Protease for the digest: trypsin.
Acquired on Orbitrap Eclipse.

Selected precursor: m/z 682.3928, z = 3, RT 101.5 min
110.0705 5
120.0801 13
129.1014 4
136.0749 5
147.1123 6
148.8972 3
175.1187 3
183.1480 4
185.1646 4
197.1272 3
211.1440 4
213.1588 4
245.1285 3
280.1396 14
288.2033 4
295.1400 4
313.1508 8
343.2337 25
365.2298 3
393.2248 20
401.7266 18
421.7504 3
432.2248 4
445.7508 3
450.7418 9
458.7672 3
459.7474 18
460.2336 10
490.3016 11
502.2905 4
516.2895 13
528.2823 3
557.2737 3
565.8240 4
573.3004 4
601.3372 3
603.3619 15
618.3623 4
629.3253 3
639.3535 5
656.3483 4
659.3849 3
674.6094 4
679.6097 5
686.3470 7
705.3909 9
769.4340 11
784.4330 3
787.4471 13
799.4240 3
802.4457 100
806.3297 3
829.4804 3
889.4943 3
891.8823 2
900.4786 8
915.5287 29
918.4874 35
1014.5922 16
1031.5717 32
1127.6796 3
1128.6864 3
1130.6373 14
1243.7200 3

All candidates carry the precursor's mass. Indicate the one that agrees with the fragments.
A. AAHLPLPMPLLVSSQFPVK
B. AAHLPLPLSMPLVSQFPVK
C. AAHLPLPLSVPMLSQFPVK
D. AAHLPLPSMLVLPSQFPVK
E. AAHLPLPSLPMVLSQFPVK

D, i.e. AAHLPLPSMLVLPSQFPVK.

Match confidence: secure
Fragment assignments: 110.0705 Imm-H, 120.0801 Imm-F, 129.1014 y1-H2O, 147.1123 y1, 183.1480 int(LP-CO), 185.1646 int(LV-CO), 197.1272 int(PV), 211.1440 int(LP), 213.1588 int(LV), 245.1285 int(FP), 280.1396 b3, 295.1400 int(PSQ-H2O), 313.1508 int(PSQ), 343.2337 y3, 365.2298 a4, 393.2248 b4, 401.7266 y7++, 450.7418 b9-H2O++, 459.7474 b9++, 490.3016 y4, 516.2895 b10++, 528.2823 int(PSMLV), 557.2737 int(PSQFP), 565.8240 b11++, 601.3372 y5-NH3, 603.3619 b6, 618.3623 y5, 639.3535 int(PLPSML), 705.3909 y6, 769.4340 b8-H2O, 784.4330 y7-H2O, 787.4471 b8, 802.4457 y7, 900.4786 b9-H2O, 915.5287 y8, 918.4874 b9, 1014.5922 y9, 1031.5717 b10, 1127.6796 y10, 1128.6864 y10 iso1, 1130.6373 b11, 1243.7200 b12